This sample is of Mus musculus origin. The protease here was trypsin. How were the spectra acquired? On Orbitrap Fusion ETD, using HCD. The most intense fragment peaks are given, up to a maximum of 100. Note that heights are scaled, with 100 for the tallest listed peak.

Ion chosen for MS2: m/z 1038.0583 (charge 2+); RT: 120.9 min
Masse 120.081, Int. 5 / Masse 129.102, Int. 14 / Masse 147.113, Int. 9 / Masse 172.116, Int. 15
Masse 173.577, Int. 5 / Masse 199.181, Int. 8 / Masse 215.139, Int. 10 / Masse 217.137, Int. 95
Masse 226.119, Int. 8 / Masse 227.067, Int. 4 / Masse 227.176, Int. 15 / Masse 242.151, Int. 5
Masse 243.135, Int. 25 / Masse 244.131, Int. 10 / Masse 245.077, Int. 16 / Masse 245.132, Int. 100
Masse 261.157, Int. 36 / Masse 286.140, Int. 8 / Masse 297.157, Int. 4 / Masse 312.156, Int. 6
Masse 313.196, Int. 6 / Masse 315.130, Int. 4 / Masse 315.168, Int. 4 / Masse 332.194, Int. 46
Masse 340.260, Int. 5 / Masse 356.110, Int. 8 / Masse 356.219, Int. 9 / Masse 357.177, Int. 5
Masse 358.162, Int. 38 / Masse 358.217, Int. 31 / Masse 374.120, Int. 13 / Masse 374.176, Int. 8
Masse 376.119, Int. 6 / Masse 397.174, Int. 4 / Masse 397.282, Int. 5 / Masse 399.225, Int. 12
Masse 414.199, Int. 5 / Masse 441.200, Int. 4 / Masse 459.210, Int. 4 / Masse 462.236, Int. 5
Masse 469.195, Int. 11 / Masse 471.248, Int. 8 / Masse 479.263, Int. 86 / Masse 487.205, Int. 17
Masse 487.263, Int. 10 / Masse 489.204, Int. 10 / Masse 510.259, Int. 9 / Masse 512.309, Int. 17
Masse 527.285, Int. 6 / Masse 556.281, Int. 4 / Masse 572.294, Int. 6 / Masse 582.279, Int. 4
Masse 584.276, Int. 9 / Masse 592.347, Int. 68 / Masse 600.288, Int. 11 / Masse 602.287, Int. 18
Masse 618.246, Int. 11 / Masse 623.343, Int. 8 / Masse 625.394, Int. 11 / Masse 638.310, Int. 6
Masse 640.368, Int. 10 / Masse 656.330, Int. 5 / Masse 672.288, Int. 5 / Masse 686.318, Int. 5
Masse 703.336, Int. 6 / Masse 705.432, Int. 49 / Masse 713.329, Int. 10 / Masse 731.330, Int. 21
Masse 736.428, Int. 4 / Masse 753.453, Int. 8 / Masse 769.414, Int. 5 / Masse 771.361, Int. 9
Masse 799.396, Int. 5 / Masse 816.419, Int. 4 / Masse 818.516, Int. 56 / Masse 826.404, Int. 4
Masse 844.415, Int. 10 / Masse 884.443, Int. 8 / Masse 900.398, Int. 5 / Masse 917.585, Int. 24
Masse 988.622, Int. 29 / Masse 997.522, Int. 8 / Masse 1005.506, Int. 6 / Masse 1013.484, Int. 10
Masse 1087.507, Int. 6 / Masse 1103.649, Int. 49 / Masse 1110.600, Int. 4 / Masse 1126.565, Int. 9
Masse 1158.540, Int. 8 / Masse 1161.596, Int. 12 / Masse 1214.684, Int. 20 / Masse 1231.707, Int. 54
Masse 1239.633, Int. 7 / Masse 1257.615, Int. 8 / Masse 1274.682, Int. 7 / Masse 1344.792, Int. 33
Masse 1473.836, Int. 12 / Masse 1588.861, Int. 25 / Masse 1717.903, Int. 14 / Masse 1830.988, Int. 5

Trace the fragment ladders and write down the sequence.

Taking the precursor at m/z 1038.0583 with its charge of 2+, we get a neutral mass of 2074.102 Da.

y series, reading in from the C-terminus, initial value water plus a proton (19.018):
y1 147.113: +128.095 = K
y2 261.157: +114.044 = N
y3 332.194: +71.037 = A
y4 479.263: +147.069 = F
y5 592.347: +113.084 = L/I
y6 705.432: +113.085 = L/I
y7 818.516: +113.084 = L/I
y8 917.585: +99.069 = V
y9 988.622: +71.037 = A
y10 1103.649: +115.027 = D
y11 1231.707: +128.058 = Q
y12 1344.792: +113.085 = L/I
y13 1473.836: +129.044 = E
y14 1588.861: +115.025 = D
y15 1717.903: +129.042 = E
y16 1830.988: +113.085 = L/I
How far from the last y ion to MH+? 244.12 = a gap consistent with F + P, or L/I + M

Reading the b ions from the N-terminus, with a proton (1.007) as the start:
b2 245.132: +244.125 = a gap consistent with F + P, or L/I + M
b3 358.217: +113.085 = L/I
b4 487.263: +129.046 = E
b5 602.287: +115.024 = D
b6 731.330: +129.043 = E
b7 844.415: +113.085 = L/I
b9 1087.507: +243.092 = a gap consistent with D + Q, or E + N, or G + W
b10 1158.540: +71.033 = A
b11 1257.615: +99.075 = V

These singly charged ions give only part of the sequence: (244.125 Da)LEDELQDAVLLLFANK. Read L as L or I.

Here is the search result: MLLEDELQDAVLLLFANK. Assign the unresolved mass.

244.125 Da is ML, whose residues add up to 244.125.
Calculated mass 2074.102 Da; observed 2074.102 Da.

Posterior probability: 99%
Peaks accounted for:
immonium F 120.08
y1-18 129.10
y1 147.11
int LL-28 199.18
int LE-28 215.14
a2 217.14
int ED-18 227.07
int LL 227.18
int LQ 242.15
int LE 243.14
y2-17 244.13
int ED 245.08
b2 245.13
y2 261.16
int DAV 286.14
int QDA 315.13
y3-17 315.17
y3 332.19
int LLL 340.26
int EDE-18 356.11
int LLE 356.22
int LQD 357.18
int LED 358.16
b3 358.22
int EDE 374.12
int AVLL 397.28
int DAVL 399.23
int QDAV 414.20
y4-17 462.24
int LLED 471.25
y4 479.26
int LEDE 487.21
b4 487.26
b5-18 584.28
y5 592.35
b5 602.29
a6 703.34
y6 705.43
b6 731.33
a7 816.42
y7 818.52
b7-18 826.40
b7 844.42
y8 917.59
y9 988.62
b9 1087.51
y10 1103.65
b10 1158.54
y11-17 1214.68
y11 1231.71
b11 1257.62
y12 1344.79
y13 1473.84
y14 1588.86
y15 1717.90
y16 1830.99